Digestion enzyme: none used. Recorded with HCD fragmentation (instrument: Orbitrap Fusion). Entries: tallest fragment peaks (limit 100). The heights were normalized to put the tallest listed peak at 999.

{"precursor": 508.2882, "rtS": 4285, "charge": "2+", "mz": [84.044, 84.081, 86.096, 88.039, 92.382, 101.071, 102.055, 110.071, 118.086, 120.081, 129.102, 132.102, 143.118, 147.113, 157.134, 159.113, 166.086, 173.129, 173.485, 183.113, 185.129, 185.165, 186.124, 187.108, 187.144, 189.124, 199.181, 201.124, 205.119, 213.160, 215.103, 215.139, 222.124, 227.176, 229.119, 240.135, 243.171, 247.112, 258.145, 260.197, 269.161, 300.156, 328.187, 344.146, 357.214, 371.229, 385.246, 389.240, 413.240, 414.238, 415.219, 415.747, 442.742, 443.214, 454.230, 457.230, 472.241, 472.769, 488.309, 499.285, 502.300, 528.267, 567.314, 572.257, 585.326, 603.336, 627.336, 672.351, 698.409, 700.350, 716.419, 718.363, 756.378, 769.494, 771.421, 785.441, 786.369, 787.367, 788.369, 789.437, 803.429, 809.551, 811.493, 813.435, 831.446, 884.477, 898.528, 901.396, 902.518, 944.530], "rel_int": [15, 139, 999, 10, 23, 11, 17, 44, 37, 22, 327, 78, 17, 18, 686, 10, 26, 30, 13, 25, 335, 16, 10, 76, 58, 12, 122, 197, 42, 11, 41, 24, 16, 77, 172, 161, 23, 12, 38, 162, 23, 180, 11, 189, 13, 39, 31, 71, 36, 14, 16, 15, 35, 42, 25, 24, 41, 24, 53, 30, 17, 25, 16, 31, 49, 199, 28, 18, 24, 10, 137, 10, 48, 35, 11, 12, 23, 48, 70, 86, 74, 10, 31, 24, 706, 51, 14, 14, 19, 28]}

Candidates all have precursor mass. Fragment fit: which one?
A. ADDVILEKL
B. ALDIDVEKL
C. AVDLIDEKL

B, which is ALDIDVEKL.

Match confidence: firm
Identified fragments: 132.10: y1, 260.20: y2, 389.24: y3, 488.31: y4, 603.34: y5, 716.42: y6, 831.45: y7, 944.53: y8, 472.77: y8^2, 185.13: b2, 300.16: b3, 413.24: b4, 528.27: b5, 627.34: b6, 756.38: b7, 884.48: b8, 442.74: b8^2, 243.17: y2-NH3, 371.23: y3-H2O, 585.33: y5-H2O, 698.41: y6-H2O, 813.44: y7-H2O, 157.13: a2, 385.25: a4, 499.29: precursor-H2O^2, 187.11: DV-CO internal, 201.12: LD-CO internal, 215.10: DV internal, 229.12: LD internal, 240.14: EK-H2O internal, 258.15: EK internal, 328.19: IDV internal, 344.15: DID internal, 357.21: VEK internal, 443.21: DIDV internal, 457.23: LDID internal, 472.24: DVEK internal, 84.04: E-H2O immonium, 84.08: K-NH3 immonium, 86.10: L/I immonium, 88.04: D immonium, 102.06: E immonium